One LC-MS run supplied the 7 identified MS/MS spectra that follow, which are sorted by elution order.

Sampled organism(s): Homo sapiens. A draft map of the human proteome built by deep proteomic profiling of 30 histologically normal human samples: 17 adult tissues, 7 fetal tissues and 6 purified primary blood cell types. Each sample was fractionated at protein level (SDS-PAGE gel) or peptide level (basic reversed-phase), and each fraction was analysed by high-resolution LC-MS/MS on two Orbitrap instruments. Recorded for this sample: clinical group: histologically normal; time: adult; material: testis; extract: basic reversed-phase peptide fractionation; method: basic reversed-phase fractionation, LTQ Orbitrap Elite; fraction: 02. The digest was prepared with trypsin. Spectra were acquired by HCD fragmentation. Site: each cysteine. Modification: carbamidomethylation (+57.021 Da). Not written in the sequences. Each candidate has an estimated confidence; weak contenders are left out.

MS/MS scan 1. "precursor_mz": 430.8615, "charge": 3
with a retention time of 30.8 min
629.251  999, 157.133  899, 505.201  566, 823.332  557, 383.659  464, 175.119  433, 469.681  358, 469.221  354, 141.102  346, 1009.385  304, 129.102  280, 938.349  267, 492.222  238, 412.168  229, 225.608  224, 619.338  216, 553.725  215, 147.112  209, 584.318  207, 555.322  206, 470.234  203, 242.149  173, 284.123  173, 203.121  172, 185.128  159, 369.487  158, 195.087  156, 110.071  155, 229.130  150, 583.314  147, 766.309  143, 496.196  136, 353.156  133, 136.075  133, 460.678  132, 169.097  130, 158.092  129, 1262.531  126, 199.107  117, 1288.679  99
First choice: AIPADGHCMYR [99%]
Mods: only the fixed ones
Monoisotopic mass: 1289.5645 Da
Mass error: -1.4 ppm
Interpreted peaks:
- 110.07: imm. H
- 136.08: imm. Y
- 141.10: internal PA-CO
- 157.13: a2+
- 158.09: y1-NH3+
- 169.10: internal PA
- 175.12: y1+
- 185.13: b2+
- 195.09: internal GH
- 284.12: internal PAD
- 369.49: y9+++
- 383.66: y5++
- 412.17: y6++
- 460.68: y7-H2O++
- 469.22: y3+
- 469.68: y7++
- 496.20: y8-H2O++
- 505.20: y8++
- 553.73: y9++
- 629.25: y4+
- 766.31: y5+
- 823.33: y6+
- 938.35: y7+
- 1009.39: y8+

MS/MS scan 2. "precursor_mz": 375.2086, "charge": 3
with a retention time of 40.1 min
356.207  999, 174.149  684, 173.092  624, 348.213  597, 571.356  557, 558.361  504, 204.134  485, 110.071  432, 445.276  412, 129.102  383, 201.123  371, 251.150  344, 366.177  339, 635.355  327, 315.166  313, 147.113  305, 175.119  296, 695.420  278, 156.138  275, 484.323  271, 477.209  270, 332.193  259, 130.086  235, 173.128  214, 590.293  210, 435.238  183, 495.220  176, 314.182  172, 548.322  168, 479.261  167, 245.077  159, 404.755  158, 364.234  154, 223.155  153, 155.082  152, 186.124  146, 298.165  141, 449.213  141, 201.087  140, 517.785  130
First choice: AEDLHLLQGK [99%]
Mods: none
Monoisotopic mass: 1122.6033 Da
Mass error: +0.6 ppm
Interpreted peaks:
- 110.07: imm. H
- 129.10: y1-H2O+
- 130.09: y1-NH3+
- 147.11: y1+
- 173.09: a2+
- 186.12: y2-H2O+
- 201.09: b2+
- 204.13: y2+
- 314.18: y3-H2O+
- 315.17: y3-NH3+
- 332.19: y3+
- 348.21: y6++
- 364.23: internal LHL
- 366.18: internal DLH
- 404.76: y7++
- 445.28: y4+
- 479.26: internal DLHL
- 495.22: internal EDLH
- 517.79: y9-H2O++
- 558.36: y5+
- 695.42: y6+

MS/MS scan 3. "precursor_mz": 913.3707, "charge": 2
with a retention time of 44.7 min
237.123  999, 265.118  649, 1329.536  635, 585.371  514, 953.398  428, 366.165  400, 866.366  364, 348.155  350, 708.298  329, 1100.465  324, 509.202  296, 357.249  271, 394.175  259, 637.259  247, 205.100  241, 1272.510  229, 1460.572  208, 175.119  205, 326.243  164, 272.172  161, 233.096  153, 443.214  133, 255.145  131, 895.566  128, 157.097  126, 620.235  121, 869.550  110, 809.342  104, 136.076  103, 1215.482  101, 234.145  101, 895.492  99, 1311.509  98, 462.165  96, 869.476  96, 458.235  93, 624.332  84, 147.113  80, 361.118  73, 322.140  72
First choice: TYTMGGDFSGTAQDCSK [99%]
Mods: only the fixed ones
Monoisotopic mass: 1824.7295 Da
Mass error: -1.4 ppm
Interpreted peaks:
- 136.08: imm. Y
- 147.11: y1+
- 205.10: internal TM-CO
- 233.10: internal TM
- 234.15: y2+
- 237.12: a2+
- 265.12: b2+
- 348.16: b3-H2O+
- 361.12: internal MGGD
- 366.17: b3+
- 394.18: y3+
- 509.20: y4+
- 620.24: y5-NH3+
- 637.26: y5+
- 708.30: y6+
- 809.34: y7+
- 866.37: y8+
- 953.40: y9+
- 1100.47: y10+
- 1215.48: y11+
- 1272.51: y12+
- 1329.54: y13+
- 1460.57: y14+

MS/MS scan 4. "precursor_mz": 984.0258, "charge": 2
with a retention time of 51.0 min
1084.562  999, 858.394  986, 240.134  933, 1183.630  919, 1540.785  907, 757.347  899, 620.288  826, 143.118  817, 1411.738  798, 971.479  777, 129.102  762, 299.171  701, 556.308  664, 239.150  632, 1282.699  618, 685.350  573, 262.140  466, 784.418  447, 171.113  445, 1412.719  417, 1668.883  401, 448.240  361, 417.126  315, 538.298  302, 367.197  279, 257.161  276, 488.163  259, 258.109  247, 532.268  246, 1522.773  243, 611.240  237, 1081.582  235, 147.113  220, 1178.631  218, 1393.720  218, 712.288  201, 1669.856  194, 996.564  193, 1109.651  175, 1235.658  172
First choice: GLQKEEVVLLTHGDSVDK [99%]
Mods: none
Monoisotopic mass: 1966.0371 Da
Mass error: -0.0 ppm
Interpreted peaks:
- 129.10: y1-H2O+
- 143.12: a2+
- 147.11: y1+
- 171.11: b2+
- 257.16: internal QK
- 262.14: y2+
- 299.17: b3+
- 448.24: y4+
- 538.30: b5-H2O+
- 556.31: b5+
- 620.29: y6+
- 685.35: b6+
- 757.35: y7+
- 784.42: b7+
- 858.39: y8+
- 971.48: y9+
- 996.56: b9+
- 1084.56: y10+
- 1109.65: b10+
- 1183.63: y11+
- 1282.70: y12+
- 1393.72: y13-H2O+
- 1411.74: y13+
- 1522.77: y14-H2O+
- 1540.79: y14+
- 1668.88: y15+

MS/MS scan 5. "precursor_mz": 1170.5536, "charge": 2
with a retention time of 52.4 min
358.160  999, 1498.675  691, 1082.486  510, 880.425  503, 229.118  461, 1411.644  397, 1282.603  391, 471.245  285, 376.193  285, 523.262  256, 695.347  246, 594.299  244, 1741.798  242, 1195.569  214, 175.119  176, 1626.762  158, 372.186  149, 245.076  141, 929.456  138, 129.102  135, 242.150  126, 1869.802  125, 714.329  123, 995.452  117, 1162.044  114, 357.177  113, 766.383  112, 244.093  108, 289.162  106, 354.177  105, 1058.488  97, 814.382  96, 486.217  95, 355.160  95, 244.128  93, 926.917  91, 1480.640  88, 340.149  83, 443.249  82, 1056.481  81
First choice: LDELQDKSESLSDNATAFSNR [99%]
Mods: none
Monoisotopic mass: 2339.0877 Da
Mass error: +2.1 ppm
Interpreted peaks:
- 175.12: y1+
- 229.12: b2+
- 242.15: internal LQ
- 244.09: internal QD
- 244.13: internal DK
- 245.08: internal DE
- 289.16: y2+
- 340.15: b3-H2O+
- 357.18: internal LQD
- 358.16: b3+
- 372.19: internal QDK
- 376.19: y3+
- 443.25: a4+
- 471.25: b4+
- 486.22: internal DELQ
- 523.26: y4+
- 594.30: y5+
- 695.35: y6+
- 714.33: b6+
- 766.38: y7+
- 814.38: b15-H2O++
- 880.43: y8+
- 926.92: y17-NH3++
- 929.46: b8+
- 995.45: y9+
- 1082.49: y10+
- 1162.04: parent-NH3++
- 1195.57: y11+
- 1282.60: y12+
- 1411.64: y13+
- 1498.68: y14+
- 1626.76: y15+
- 1741.80: y16+

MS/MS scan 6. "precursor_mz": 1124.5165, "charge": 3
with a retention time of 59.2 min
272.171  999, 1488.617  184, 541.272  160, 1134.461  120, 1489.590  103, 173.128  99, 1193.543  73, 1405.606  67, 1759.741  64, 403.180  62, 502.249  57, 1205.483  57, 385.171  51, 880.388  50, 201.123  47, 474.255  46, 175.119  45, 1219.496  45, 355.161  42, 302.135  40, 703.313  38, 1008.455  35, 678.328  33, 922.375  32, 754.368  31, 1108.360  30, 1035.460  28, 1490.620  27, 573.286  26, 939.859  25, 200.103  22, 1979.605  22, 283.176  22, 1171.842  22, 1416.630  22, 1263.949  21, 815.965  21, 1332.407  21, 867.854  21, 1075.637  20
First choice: SLSDVAQAQELCGGPVPGEAPN[Deamidated]GQGCLHPGDPR [90%]
Mods: deamidation on N22
Monoisotopic mass: 3370.5307 Da
Mass error: -0.9 ppm
Interpreted peaks:
- 173.13: a2+
- 175.12: y1+
- 200.10: internal AQ
- 201.12: b2+
- 272.17: y2+
- 302.14: internal SDV
- 355.16: internal PGEA
- 385.17: b4-H2O+
- 403.18: b4+
- 474.26: a5+
- 502.25: b5+
- 541.27: y5+
- 573.29: b6+
- 678.33: y6+
- 703.31: y13++
- 754.37: b8-H2O+
- 880.39: y17++
- 1008.46: y9+
- 1035.46: y21++
- 1193.54: y11+
- 1405.61: y13+
- 1416.63: b14+

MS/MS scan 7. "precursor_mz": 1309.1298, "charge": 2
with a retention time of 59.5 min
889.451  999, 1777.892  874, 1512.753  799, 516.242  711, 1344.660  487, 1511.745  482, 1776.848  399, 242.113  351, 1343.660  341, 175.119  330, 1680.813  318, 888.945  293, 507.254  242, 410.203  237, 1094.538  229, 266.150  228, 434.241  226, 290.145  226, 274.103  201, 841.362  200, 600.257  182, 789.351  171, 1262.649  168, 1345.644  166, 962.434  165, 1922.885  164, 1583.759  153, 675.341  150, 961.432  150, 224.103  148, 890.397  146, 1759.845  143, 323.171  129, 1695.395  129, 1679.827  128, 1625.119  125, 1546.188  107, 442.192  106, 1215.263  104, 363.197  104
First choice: SADASPAPGSPPAPAPTALATCIPEDR [90%]
Mods: only the fixed ones
Monoisotopic mass: 2616.2490 Da
Mass error: -1.5 ppm
Interpreted peaks:
- 175.12: y1+
- 224.10: internal PGS-H2O
- 242.11: internal PGS
- 266.15: internal PAP
- 274.10: b3+
- 290.15: y2+
- 323.17: internal PAPG
- 363.20: internal PPAP
- 410.20: internal PAPGS
- 507.25: internal PAPGSP
- 516.24: y4+
- 600.26: b7+
- 789.35: y6+
- 841.36: b10+
- 888.95: y17++
- 890.40: y7+
- 961.43: y8+
- 962.43: y8+ isotope
- 1343.66: y12+
- 1344.66: y12+ isotope
- 1511.75: y14+
- 1512.75: y14+ isotope
- 1679.83: y16+
- 1759.85: y17-NH3+